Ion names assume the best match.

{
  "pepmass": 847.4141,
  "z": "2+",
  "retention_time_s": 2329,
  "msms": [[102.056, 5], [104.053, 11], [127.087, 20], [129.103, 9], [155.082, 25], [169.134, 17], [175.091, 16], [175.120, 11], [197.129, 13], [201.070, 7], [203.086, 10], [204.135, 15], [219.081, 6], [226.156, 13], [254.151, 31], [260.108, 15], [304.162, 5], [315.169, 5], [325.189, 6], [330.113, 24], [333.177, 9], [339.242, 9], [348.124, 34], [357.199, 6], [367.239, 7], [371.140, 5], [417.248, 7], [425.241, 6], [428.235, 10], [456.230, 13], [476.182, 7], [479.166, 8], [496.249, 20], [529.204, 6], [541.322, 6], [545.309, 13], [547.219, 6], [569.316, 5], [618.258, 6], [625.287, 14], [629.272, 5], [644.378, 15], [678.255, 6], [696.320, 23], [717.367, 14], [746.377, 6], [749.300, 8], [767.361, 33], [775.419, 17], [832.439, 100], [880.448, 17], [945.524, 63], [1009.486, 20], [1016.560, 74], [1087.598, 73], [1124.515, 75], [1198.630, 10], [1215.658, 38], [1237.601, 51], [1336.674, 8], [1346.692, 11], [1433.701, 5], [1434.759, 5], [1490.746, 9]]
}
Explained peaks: imm E at 102.056; imm M at 104.053; y1 at 175.120; b2-H2O at 201.070; b2 at 219.081; y2 at 304.162; b3-H2O at 330.113; b3 at 348.124; y3 at 417.248; SEMQ internal at 476.182; b4 at 479.166; y4 at 545.309; y5 at 644.378; b7 at 749.300; y6 at 775.419; y7 at 832.439; y8 at 945.524; y9 at 1016.560; y10 at 1087.598; y11-NH3 at 1198.630; y11 at 1215.658; y12 at 1346.692
Proposed sequence: MSEMQAALGMVQLER, probability 99%
Modifications: none
Elemental formula: C69H120N20O23S3
Monoisotopic mass: 1692.7997 Da
Precursor mass error: +8.2 ppm
Intensity explained: 48%
Bonds covered: 13 of 14
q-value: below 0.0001
Organism: Nitratidesulfovibrio vulgaris
Observed mass: 1692.814 Da
Residues whose order the peaks leave open: M1-S2
Another precursor seems to contribute: AMGPVIDELAAEYEGK/2 at m/z 846.92, with b2 at 203.086; y2 at 204.135; b3 at 260.108; y3 at 333.177; b5 at 456.230; b6 at 569.316; y5 at 625.287; y6 at 696.320; y7 at 767.361; y8 at 880.448; y9 at 1009.486; y10 at 1124.515; y11 at 1237.601; y12 at 1336.674; y14 at 1490.746

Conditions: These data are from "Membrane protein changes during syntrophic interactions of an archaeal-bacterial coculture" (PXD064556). Species listed for the study: Nitratidesulfovibrio vulgaris str. Hildenborough and Methanococcus maripaludis S2. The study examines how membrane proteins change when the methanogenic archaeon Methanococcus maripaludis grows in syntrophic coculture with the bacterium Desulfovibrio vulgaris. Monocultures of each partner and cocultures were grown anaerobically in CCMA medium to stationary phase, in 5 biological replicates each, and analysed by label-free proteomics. Sample details: material: whole cells; medium: CCMA medium, anaerobic, 37 °C; time: stationary phase. The protease here was trypsin. Run on Orbitrap Exploris 480, fragmented with HCD.